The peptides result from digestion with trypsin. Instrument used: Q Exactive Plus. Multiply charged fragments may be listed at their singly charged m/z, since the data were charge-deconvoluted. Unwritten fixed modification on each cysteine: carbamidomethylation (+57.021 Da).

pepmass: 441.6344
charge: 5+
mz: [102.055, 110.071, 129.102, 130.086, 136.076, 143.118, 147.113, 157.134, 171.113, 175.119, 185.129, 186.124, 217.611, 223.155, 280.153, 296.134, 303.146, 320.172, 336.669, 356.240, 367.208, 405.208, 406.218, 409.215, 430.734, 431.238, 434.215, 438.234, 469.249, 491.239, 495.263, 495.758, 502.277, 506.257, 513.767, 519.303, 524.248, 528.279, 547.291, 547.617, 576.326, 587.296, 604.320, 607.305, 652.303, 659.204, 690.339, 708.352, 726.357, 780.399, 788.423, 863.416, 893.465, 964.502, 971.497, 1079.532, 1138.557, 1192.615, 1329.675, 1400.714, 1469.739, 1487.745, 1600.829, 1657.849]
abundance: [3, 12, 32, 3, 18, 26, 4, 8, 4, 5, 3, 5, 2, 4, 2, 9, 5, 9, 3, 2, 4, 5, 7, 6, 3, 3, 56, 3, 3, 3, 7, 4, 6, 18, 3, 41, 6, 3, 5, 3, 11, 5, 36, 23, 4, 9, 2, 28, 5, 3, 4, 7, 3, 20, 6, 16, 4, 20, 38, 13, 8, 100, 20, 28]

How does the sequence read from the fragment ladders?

The 5+ precursor ion, m/z 441.6344, has neutral mass 2203.136 Da.

The y ladder begins at 19.018 (water plus a proton) and is read from the C-terminus:
y1 175.119: +156.101 = R
y3 405.208: +230.089 = possibly E + T, or M + V
y4 506.257: +101.049 = T
y5 607.305: +101.048 = T
y6 708.352: +101.047 = T
y8 893.465: +185.113 = possibly G + K
y9 964.502: +71.037 = A
y10 1079.532: +115.030 = D
y11 1192.615: +113.083 = L/I
y12 1329.675: +137.060 = H
y13 1400.714: +71.039 = A
y14 1487.745: +87.031 = S
y15 1600.829: +113.084 = L/I
y16 1657.849: +57.020 = G
Mass difference, last y ion to MH+: 546.29 = a gap, not read here

b ladder (N-terminus first), start = proton (1.007):
b2 320.172: +319.165 = possibly R + Y
b3 434.215: +114.043 = N
b5 604.320: +170.105 = possibly A + V, or G + L/I

Across the two ladders, b 434.215 to the complement of y 1657.849: 113.09 = L/I

What the steps support is {319.165}NLGLSAHLDA{185.113}TTT{230.089}R; they leave the rest open. I and L are not distinguished.

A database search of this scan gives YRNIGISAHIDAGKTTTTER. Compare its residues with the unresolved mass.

319.165: YR, 319.164 by calculation
185.113: GK, 185.116 by calculation
230.089: TE, 230.090 by calculation
Total: 2203.135 Da calculated, 2203.136 Da from the precursor.

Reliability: 99%
Explained peaks: y1 = 175.119 | y3 = 405.208 | y4 = 506.257 | y5 = 607.305 | y6 = 708.352 | y8 = 893.465 | y9 = 964.502 | y10 = 1079.532 | y11 = 1192.615 | y12 = 1329.675 | y13 = 1400.714 | y14 = 1487.745 | y15 = 1600.829 | y16 = 1657.849 | b2 = 320.172 | b3 = 434.215 | b3²⁺ = 217.611 | b5 = 604.320 | y6-H2O = 690.339 | y14-H2O = 1469.739 | b2-NH3 = 303.146 | b5-NH3 = 587.296 | a3 = 406.218 | a5 = 576.326 | int. IG-CO = 143.118 | int. IG = 171.113 | int. GK = 186.124 | int. SAH = 296.134 | E immonium = 102.055 | H immonium = 110.071 | Y immonium = 136.076